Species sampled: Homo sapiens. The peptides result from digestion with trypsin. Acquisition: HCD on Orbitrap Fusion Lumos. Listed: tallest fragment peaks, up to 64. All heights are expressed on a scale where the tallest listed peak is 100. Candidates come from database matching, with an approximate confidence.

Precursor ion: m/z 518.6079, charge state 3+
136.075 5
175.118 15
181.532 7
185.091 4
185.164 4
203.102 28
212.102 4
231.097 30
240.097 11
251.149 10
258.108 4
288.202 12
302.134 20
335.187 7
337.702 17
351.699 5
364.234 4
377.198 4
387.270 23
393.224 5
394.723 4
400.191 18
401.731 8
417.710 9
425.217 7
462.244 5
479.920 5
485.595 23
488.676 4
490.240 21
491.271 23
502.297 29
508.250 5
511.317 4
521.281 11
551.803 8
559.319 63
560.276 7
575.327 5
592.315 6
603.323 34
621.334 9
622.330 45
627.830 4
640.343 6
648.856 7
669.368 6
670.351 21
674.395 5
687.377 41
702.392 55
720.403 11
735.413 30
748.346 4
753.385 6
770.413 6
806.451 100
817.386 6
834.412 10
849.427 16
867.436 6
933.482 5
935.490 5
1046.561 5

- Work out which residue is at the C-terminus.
  Arginine, R.

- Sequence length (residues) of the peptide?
  Peptide length = 13 residues.

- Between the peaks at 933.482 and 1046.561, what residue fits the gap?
  The two peaks differ by 113.079; this matches leucine or isoleucine (L/I), residue mass 113.084.

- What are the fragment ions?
  y1+	175.118
b2-H2O+	240.097
int LH	251.149
b2+	258.108
y2+	288.202
y6-H2O++	335.187
b6-H2O++	351.699
int LHL	364.234
y3+	387.270
y7++	417.710
b7-H2O++	425.217
b4-H2O+	490.240
y4+	502.297
b4+	508.250
y5+	559.319
y10++	592.315
b5-H2O+	603.323
b5+	621.334
y11-NH3++	640.343
y11++	648.856
y6-H2O+	669.368
y6-NH3+	670.351
y6+	687.377
b6-H2O+	702.392
b6+	720.403
y7-CH4SO+	770.413
y7-NH3+	817.386
y7+	834.412
b7-H2O+	849.427
b7+	867.436
y8+	933.482
y9+	1046.561

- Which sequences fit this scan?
    EQLHLVM(ox)QGDVIR | 0.99
Probable co-eluting peptide: TEALTQAFR, charge 2, m/z 518.77; its peaks: b2+ 231.097, b3+ 302.134, y3+ 393.224, y4+ 521.281, y5+ 622.330, y6+ 735.413, y7+ 806.451, y8+ 935.490